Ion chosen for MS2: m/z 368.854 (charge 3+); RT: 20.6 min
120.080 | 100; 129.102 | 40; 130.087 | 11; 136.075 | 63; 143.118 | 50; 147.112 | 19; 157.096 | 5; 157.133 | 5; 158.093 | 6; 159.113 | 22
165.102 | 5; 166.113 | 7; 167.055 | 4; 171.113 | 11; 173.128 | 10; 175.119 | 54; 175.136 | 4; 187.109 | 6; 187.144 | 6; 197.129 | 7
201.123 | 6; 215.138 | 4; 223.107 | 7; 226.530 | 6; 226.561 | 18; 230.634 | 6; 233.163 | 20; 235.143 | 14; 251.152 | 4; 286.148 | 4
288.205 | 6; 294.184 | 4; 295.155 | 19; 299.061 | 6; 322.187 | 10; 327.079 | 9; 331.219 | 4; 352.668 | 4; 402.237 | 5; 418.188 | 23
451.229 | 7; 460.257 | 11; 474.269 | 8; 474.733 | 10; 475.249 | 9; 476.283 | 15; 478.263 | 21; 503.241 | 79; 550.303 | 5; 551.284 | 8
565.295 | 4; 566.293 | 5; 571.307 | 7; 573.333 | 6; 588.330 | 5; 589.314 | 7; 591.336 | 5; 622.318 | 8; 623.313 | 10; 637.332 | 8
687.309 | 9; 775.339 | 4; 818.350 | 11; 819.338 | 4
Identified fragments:
y1 +R 175.119
y2 +R 331.219
y2^2 166.113
y3 +E 460.257
y3^2 230.634
y4^2 +E 295.155
y5^2 +D 352.668
y6^2 +M 418.188
y7^2 +I 474.733
y8^2 +G 503.241
b2 +VG 157.096
y1-NH3 158.093
y4-H2O^2 286.148
y5-NH3 687.309
y6-NH3 818.350
a2 129.102
Call: VGIMDEERR
Probability correct: 0.99
Mods: none
Calculated monoisotopic mass: 1103.5393 Da
Share of listed intensity explained: 33%
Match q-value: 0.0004
Stretches of unproven order: none

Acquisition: Proteins run on SDS-PAGE (short or long migration), excised from a single band, with or without cysteine reduction/alkylation, trypsin digestion; Orbitrap Exploris 480 data-dependent acquisition. Experimental condition: material: tomb wall material. Digestion protease: trypsin. MS used: Orbitrap Exploris 480.